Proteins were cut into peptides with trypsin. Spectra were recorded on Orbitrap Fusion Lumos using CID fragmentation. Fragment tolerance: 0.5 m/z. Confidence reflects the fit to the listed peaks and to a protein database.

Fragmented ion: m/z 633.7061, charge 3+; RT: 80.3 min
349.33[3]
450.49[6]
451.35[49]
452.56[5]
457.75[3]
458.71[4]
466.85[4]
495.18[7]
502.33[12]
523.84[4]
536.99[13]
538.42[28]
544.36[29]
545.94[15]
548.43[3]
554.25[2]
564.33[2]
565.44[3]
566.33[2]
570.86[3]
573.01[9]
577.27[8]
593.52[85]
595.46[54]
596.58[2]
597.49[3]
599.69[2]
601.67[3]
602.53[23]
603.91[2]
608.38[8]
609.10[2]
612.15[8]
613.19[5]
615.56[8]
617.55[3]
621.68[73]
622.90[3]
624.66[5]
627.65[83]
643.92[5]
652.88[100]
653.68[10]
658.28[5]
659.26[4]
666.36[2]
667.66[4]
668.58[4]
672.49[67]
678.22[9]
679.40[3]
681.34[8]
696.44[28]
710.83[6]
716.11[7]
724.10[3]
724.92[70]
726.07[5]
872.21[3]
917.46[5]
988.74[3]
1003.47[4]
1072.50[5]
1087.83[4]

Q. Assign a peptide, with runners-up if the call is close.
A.
1. (+304.21)-QILDSAASLTGSK(+304.21) [99%]

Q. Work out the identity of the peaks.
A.
451.35 y1
466.85 b6^2
502.33 b7^2
536.99 b8-H2O^2
538.42 y2
545.94 b8^2
593.52 b9-H2O^2
595.46 y3
596.58 y3 isotope
602.53 b9^2
627.65 prec-H2O^3
652.88 b10^2
672.49 b11-H2O^2
681.34 b11^2
696.44 y4
724.92 b12^2

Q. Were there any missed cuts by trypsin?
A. Missed sites: 0.

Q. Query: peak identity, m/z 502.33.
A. The signal at m/z 502.33 is annotated b7^2: the first 7 residues (QILDSAA), charge 2+.

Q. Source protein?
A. Proliferation marker protein Ki-67 (MKI67, P46013), residues 1682 to 1694.

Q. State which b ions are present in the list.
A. b6, b7, b8, b9, b10, b11 and b12.